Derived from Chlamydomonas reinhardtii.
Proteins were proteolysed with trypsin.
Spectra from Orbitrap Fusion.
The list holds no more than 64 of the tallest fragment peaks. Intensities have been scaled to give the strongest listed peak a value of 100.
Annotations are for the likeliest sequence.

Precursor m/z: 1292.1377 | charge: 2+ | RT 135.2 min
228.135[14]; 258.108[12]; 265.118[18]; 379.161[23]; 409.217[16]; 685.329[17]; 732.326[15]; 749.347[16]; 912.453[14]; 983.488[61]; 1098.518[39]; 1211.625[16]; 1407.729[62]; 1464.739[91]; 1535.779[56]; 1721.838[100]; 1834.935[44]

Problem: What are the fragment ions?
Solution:
228.135 → int NL
258.108 → int QE
265.118 → b2+
379.161 → b3+
409.217 → y3+
685.329 → y5+
732.326 → b6-NH3+
749.347 → b6+
912.453 → y8+
983.488 → y9+
1098.518 → y10+
1211.625 → y11+
1407.729 → y13+
1464.739 → y14+
1535.779 → y15+
1721.838 → y17+
1834.935 → y18+

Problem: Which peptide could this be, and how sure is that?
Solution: TYNLQEIGEAGPVIDAGGIFEYAR, 0.99